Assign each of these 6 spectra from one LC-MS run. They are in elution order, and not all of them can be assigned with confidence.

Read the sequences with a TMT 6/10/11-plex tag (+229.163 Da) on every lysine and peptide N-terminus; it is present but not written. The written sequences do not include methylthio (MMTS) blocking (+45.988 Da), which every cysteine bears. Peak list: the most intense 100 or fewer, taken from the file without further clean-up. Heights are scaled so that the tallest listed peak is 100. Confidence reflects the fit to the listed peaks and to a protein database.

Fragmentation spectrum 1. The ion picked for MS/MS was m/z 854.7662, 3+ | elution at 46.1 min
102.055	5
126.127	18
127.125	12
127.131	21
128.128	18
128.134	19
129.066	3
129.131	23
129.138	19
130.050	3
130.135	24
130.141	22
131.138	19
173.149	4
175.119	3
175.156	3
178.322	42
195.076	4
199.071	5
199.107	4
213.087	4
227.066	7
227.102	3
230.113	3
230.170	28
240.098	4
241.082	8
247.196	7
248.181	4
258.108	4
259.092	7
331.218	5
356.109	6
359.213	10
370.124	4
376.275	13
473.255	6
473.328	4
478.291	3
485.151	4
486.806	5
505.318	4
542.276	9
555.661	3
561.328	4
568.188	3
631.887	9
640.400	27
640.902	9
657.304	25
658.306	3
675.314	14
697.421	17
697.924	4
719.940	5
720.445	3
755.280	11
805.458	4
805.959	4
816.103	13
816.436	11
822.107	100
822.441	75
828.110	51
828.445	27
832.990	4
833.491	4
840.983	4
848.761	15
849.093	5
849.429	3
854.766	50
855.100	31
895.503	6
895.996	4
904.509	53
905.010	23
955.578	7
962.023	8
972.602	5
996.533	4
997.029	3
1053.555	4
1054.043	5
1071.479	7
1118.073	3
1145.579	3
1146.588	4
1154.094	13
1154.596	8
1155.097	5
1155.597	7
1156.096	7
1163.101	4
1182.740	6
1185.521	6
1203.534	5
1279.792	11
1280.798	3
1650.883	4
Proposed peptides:
- Q[Deamidated]NS[Phospho]DPTSENPPLPTRIEK [good]
PTMs: deamidation on Q1 and phosphorylation on S3
Monoisotopic mass: 2561.2780 Da
Bonds covered: 11 of 17
Taxon: Mus musculus
Stretches of unproven order: P5-T6, S7-E8, P11-L12, P13-I16
Fragment matches:
822.107 → precursor-H3PO4^3
822.441 → precursor-H3PO4^3 isotope
904.509 → y14^2
854.766 → precursor^3
855.100 → precursor^3 isotope
230.170 → tag ion
640.400 → y9^2
657.304 → b4-H3PO4
130.135 → reporter
905.010 → y14^2 isotope
129.131 → reporter
130.141 → reporter
127.131 → reporter
128.134 → reporter
129.138 → reporter
131.138 → reporter
126.127 → reporter
128.128 → reporter
697.421 → y10^2
848.761 → precursor-H2O^3
376.275 → y1
127.125 → reporter
755.280 → b4
1279.792 → y9
359.213 → b1
542.276 → b3-H3PO4
631.887 → y9-NH3^2
640.902 → y9^2 isotope
962.023 → y15^2
1071.479 → b8-H3PO4
955.578 → y6-NH3
1185.521 → b9-H3PO4
895.503 → y14-H2O^2
1182.740 → y8
473.255 → b2
972.602 → y6
331.218 → a1
849.093 → precursor-H2O^3 isotope
486.806 → y6^2
102.055 → imm E
805.458 → y12^2
213.087 → int DP
505.318 → y2
697.924 → y10^2 isotope
199.107 → int PT
1053.555 → y17-H3PO4^2
805.959 → y12^2 isotope
996.533 → y16-H3PO4^2
658.306 → b4-H3PO4 isotope
997.029 → y16-H3PO4^2 isotope
478.291 → y6-NH3^2
849.429 → precursor-H2O^3 2nd isotope
1280.798 → y9 isotope

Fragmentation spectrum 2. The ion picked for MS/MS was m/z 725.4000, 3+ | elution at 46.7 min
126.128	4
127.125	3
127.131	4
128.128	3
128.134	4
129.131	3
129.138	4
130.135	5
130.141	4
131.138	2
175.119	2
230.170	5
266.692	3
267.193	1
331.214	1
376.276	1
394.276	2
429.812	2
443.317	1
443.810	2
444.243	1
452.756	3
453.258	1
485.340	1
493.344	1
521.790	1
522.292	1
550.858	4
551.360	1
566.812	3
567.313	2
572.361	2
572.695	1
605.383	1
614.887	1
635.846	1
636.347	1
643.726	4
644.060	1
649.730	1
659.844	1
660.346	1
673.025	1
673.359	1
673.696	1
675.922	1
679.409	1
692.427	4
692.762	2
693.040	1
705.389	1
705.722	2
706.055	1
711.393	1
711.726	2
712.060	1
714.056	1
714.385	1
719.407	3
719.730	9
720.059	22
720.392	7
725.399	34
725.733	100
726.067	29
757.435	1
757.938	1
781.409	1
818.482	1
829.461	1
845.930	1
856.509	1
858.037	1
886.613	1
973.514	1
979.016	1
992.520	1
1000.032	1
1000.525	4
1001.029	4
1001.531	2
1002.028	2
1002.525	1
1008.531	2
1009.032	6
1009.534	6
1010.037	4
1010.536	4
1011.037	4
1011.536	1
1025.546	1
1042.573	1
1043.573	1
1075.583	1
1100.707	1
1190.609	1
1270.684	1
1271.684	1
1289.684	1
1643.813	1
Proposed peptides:
- VRELEGEVENEQ[Deamidated]KR [firm]
PTMs: deamidation on Q12
Monoisotopic mass: 2173.1745 Da
Bonds covered: 7 of 13
Stretches of unproven order: V1-R2, E3-E5, G6-E7, V8-E9, N10-E11
Fragment matches:
725.399 → precursor^3
720.059 → precursor-NH3^3 isotope
719.730 → precursor-NH3^3
720.392 → precursor-NH3^3 2nd isotope
130.135 → reporter
230.170 → tag ion
130.141 → reporter
127.131 → reporter
129.138 → reporter
128.134 → reporter
126.128 → reporter
266.692 → y2^2
129.131 → reporter
128.128 → reporter
452.756 → y5^2
127.125 → reporter
566.812 → y7^2
131.138 → reporter
175.119 → y1
567.313 → y7^2 isotope
1042.573 → b7
453.258 → y5^2 isotope
521.790 → b7^2
331.214 → y3^2
1270.684 → b9
1043.573 → b7 isotope
660.346 → y9^2 isotope
856.509 → b5
659.844 → y9^2
1271.684 → b9 isotope
1025.546 → b7-NH3
636.347 → b9^2 isotope
522.292 → b7^2 isotope
635.846 → b9^2
444.243 → y5-NH3^2
267.193 → y2^2 isotope
485.340 → b2

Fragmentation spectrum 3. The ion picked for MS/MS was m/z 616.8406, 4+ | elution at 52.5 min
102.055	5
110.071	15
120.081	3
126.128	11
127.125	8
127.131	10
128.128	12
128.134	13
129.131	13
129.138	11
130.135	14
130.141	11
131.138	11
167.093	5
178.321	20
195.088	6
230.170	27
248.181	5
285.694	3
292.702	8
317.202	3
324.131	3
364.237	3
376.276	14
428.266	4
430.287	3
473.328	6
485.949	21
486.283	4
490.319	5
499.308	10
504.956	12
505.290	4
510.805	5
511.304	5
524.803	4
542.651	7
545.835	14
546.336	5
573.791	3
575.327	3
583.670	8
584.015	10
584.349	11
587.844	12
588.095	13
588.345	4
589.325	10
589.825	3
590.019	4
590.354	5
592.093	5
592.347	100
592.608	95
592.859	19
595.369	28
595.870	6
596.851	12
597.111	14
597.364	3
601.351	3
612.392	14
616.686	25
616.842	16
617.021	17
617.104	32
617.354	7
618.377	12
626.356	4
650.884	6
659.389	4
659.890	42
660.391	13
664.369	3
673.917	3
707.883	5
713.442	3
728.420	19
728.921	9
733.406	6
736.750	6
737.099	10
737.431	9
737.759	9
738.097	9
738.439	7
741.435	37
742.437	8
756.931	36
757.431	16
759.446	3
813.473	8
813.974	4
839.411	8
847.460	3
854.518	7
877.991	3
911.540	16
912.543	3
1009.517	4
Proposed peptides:
- SLS[Phospho]IEIGHEVKN[Deamidated]QNK [good]
PTMs: phosphorylation on S3 and deamidation on N12
Monoisotopic mass: 2463.3343 Da
Bonds covered: 12 of 14
Taxon: Mus musculus
Stretches of unproven order: S3-I4, N12-Q13
Fragment matches:
592.347 → precursor-H3PO4^4
659.890 → y7^2
741.435 → b5-H3PO4
756.931 → y9^2
595.369 → y6^2
230.170 → tag ion
485.949 → y8^3
728.420 → y8^2
757.431 → y9^2 isotope
616.842 → precursor^4
911.540 → b7-H3PO4
110.071 → imm H
545.835 → y5^2
612.392 → b4-H3PO4
376.276 → y1
130.135 → reporter
660.391 → y7^2 isotope
129.131 → reporter
128.134 → reporter
128.128 → reporter
504.956 → y9^3
131.138 → reporter
126.128 → reporter
129.138 → reporter
130.141 → reporter
499.308 → b3-H3PO4
127.131 → reporter
589.325 → b9-H3PO4^2
728.921 → y8^2 isotope
127.125 → reporter
839.411 → b5
813.473 → y10^2
742.437 → b5-H3PO4 isotope
542.651 → y10^3
854.518 → b6-H3PO4
650.884 → y7-H2O^2
595.870 → y6^2 isotope
733.406 → y4
195.088 → int GH
102.055 → imm E
490.319 → y2
167.093 → int GH-CO
546.336 → y5^2 isotope
505.290 → y9^3 isotope
486.283 → y8^3 isotope
524.803 → b8-H3PO4^2
1009.517 → b7
813.974 → y10^2 isotope
601.351 → y3-NH3
430.287 → b2
324.131 → int GHE
912.543 → b7-H3PO4 isotope
317.202 → b1
589.825 → b9-H3PO4^2 isotope
573.791 → b8^2
877.991 → y11^2

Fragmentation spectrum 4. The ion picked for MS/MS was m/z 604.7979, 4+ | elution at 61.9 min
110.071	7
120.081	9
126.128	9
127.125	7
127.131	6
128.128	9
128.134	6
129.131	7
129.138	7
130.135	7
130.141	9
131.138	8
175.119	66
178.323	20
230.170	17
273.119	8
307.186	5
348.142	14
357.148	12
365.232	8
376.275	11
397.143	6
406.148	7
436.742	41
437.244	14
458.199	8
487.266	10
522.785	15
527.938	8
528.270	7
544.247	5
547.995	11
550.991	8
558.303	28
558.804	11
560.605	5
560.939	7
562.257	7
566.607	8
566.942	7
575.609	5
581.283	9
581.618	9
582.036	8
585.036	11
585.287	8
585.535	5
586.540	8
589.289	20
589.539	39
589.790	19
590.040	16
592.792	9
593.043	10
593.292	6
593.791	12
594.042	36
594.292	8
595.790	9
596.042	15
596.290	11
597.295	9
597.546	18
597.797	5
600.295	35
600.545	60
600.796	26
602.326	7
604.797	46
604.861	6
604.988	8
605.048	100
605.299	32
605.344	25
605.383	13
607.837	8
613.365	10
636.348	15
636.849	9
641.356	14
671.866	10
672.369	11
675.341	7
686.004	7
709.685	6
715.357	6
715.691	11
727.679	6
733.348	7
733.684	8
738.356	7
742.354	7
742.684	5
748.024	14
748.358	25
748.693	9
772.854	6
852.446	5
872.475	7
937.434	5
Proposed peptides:
- RGTGGVDTAAVGAVFDISNADR plus a calcium ion in place of two protons (+37.947 Da), site not determined [tentative]
Fragment matches:
605.048 → precursor^4 isotope
175.119 → y1
600.545 → precursor-NH3^4
604.797 → precursor^4
436.742 → b7^2
600.295 → precursor-H2O^4
605.299 → precursor^4 2nd isotope
558.303 → b10^2
600.796 → precursor-NH3^4 isotope
230.170 → tag ion
636.348 → b12^2
522.785 → b9^2
437.244 → b7^2 isotope
641.356 → b5-NH3
558.804 → b10^2 isotope
672.369 → b13^2 isotope
671.866 → b13^2
487.266 → b8^2
636.849 → b12^2 isotope
120.081 → imm F
130.141 → reporter
128.128 → reporter
126.128 → reporter
458.199 → y4-NH3
607.837 → b11^2
273.119 → y2-NH3
131.138 → reporter
127.125 → reporter
406.148 → y7-NH3^2
129.131 → reporter
872.475 → b7
562.257 → y5
130.135 → reporter
675.341 → y6
129.138 → reporter
128.134 → reporter
127.131 → reporter
772.854 → y15^2
544.247 → y5-H2O

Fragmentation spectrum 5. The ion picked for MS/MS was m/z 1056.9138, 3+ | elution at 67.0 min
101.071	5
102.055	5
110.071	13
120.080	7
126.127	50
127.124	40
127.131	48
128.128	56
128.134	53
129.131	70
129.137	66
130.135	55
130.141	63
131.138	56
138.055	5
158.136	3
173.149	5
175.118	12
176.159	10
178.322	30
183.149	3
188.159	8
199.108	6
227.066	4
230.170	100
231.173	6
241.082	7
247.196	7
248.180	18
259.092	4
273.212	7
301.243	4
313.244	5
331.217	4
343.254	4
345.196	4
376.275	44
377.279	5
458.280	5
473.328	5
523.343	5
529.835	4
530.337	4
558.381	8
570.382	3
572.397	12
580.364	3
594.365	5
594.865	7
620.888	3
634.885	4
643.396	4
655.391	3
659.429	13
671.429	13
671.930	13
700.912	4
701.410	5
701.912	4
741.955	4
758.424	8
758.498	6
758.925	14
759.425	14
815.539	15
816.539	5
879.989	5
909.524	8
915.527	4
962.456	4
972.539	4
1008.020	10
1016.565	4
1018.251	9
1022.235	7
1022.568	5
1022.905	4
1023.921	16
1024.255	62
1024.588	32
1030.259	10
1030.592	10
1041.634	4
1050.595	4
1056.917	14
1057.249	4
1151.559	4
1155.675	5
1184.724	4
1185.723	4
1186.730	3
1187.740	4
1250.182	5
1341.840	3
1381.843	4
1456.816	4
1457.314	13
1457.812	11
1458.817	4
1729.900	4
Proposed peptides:
- DLKPENILCES[Phospho]PEKVSPVK picked at isotope +1 [firm]
PTMs: phosphorylation on S11
Monoisotopic mass: 3166.7194 Da
Bonds covered: 13 of 18
Taxon: Mus musculus
Stretches of unproven order: P4-E5, C9-S11, P12-E13, P17-V18
Fragment matches:
230.170 → tag ion
129.131 → reporter
129.137 → reporter
130.141 → reporter
1024.255 → precursor-H3PO4^3 isotope
131.138 → reporter
128.128 → reporter
130.135 → reporter
128.134 → reporter
126.127 → reporter
127.131 → reporter
376.275 → y1
127.124 → reporter
1024.588 → precursor-H3PO4^3 2nd isotope
1023.921 → precursor-H3PO4^3
815.539 → b3
671.930 → y8^2 isotope
659.429 → y4
671.429 → y8^2
572.397 → y3
558.381 → y6^2
231.173 → tag ion isotope
758.498 → y5
816.539 → b3 isotope
102.055 → imm E
377.279 → y1 isotope
458.280 → b2
1155.675 → b6
1381.843 → b8
634.885 → b7^2
1041.634 → b5
345.196 → b1
1341.840 → y8

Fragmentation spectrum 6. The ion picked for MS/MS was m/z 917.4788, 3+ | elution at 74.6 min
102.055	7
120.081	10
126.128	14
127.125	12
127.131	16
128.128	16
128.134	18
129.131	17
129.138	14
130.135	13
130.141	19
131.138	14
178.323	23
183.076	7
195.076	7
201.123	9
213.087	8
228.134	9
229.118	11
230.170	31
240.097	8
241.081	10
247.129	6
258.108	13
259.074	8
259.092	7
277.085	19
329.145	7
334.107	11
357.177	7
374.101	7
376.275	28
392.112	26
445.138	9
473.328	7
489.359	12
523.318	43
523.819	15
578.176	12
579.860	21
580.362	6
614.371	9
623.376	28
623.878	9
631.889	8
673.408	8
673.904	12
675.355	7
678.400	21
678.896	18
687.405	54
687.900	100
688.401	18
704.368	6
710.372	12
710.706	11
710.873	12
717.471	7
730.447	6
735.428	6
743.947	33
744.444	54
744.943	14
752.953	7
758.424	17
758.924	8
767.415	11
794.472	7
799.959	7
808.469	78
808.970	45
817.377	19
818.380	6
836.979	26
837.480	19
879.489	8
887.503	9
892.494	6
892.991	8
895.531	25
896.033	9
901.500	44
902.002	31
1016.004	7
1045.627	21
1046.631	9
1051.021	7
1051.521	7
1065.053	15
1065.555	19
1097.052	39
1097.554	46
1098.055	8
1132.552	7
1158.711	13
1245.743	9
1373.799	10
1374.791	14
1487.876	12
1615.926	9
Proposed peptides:
- KLETDISQIQGEM[Oxidation]EDIVQEA [fair]
Fragment matches:
687.405 → b8^2
744.444 → b9^2 isotope
523.318 → b5^2
743.947 → b9^2
230.170 → tag ion
623.376 → b7^2
392.112 → int M[Oxidation]ED
1045.627 → b5
678.400 → b8-H2O^2
579.860 → b6^2
130.141 → reporter
678.896 → b8-H2O^2 isotope
128.134 → reporter
129.131 → reporter
128.128 → reporter
127.131 → reporter
523.819 → b5^2 isotope
744.943 → b9^2 2nd isotope
1374.791 → b8 isotope
131.138 → reporter
129.138 → reporter
126.128 → reporter
1158.711 → b6
130.135 → reporter
127.125 → reporter
334.107 → int GEM[Oxidation]
1373.799 → b8
1245.743 → b7
623.878 → b7^2 isotope
614.371 → b7-H2O^2
1046.631 → b5 isotope
892.991 → b12-NH3^2 isotope
102.055 → imm E
357.177 → int VQE
329.145 → y3-H2O
374.101 → int M[Oxidation]ED-H2O
735.428 → b9-NH3^2
892.494 → b12-NH3^2
580.362 → b6^2 isotope

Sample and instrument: Species: Mus musculus. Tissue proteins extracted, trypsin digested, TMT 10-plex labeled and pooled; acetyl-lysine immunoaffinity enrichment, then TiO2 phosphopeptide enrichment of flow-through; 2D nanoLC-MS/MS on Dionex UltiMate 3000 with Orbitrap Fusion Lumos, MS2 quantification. Conditions of this sample: strain: C57BL/6J; material: quadriceps muscle; extract: TiO2 phosphopeptide enrichment (acetyl-lysine flow-through); sex: female; mixed groups: young, aged, aged + Corylin, pooled reference. The protease used was trypsin. MS instrument: Orbitrap Fusion Lumos.